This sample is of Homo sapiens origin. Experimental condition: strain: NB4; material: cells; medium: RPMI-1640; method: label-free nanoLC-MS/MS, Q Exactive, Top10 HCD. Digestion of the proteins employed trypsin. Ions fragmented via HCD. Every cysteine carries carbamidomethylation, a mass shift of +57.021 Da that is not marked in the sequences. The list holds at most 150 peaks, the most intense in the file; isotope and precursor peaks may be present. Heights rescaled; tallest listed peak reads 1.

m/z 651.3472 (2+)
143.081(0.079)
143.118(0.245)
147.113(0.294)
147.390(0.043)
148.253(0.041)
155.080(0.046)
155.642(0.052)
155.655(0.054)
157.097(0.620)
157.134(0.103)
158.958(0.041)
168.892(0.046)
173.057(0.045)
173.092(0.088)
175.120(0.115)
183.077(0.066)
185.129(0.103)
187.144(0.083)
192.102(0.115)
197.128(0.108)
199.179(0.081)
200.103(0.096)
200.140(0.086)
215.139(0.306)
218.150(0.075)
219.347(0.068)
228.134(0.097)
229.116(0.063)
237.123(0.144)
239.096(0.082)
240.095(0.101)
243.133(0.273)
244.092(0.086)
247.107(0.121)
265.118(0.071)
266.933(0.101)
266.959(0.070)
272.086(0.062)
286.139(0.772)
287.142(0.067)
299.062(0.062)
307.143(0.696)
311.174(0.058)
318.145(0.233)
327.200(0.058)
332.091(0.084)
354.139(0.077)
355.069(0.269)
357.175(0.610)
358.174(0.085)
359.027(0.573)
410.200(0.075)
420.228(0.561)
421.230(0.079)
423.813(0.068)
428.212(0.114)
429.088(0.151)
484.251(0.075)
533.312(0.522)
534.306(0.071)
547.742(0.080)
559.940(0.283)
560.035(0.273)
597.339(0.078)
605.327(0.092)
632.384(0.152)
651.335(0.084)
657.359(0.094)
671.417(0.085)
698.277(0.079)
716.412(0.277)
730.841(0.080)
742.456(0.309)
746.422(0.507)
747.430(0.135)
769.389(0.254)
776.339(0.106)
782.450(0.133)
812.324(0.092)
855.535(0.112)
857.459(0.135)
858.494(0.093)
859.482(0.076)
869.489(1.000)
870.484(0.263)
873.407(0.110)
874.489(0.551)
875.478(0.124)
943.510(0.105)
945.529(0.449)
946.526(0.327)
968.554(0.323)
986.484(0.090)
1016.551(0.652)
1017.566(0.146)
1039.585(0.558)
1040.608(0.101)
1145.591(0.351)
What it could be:
  [+43.0058]-LEAAQNVLLCK | high
Calculated mass: 1300.6809 Da | Source protein: Mediator of RNA polymerase II transcription subunit 17 (MED17, Q9NVC6) | Location: 295-305 | Order not fixed by the main ion series: none
What each peak is: internal AA = 143.08; y1 = 147.11; b1 = 157.10; internal AQ = 200.10; b2 = 286.14; b2 M+1 = 287.14; y2 = 307.14; internal NVL = 327.20; b3 = 357.18; b4-H2O = 410.20; y3 = 420.23; y3 M+1 = 421.23; b4 = 428.21; y4 = 533.31; y5 = 632.38; y6 = 746.42; y6 M+1 = 747.43; b7 = 769.39; y7-NH3 = 857.46; y7 = 874.49; y8 = 945.53; y8 M+1 = 946.53; y9 = 1016.55; y10 = 1145.59